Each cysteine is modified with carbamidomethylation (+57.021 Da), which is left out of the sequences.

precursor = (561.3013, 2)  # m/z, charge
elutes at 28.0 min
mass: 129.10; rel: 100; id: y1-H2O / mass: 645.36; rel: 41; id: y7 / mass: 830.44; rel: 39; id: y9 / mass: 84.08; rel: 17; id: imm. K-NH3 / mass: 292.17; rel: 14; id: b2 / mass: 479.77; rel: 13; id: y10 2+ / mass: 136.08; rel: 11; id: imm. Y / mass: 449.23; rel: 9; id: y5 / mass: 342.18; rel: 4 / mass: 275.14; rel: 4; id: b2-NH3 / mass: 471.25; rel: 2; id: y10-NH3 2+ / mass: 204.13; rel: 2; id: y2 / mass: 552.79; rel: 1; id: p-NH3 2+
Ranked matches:
1. YKGQPVSGTGK: 99%
Molecular formula: C49H80N14O16
Theoretical neutral mass: 1120.5877 Da
Precursor error: +0.3 ppm
Share of listed intensity explained: 98%
Bond coverage: 5 of 10
Organism: Pseudomonas putida
Measured neutral mass: 1120.588 Da
Residues the ladder does not order: G3-Q4, P5-V6, S7-T9, G10-K11

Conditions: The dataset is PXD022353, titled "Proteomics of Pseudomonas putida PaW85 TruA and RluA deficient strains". The material is from Pseudomonas putida KT2440. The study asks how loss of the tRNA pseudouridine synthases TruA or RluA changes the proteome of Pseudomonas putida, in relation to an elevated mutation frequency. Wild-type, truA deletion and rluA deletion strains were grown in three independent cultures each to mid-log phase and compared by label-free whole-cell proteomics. Proteolysis: trypsin. Note that the instrument was LTQ Orbitrap XL.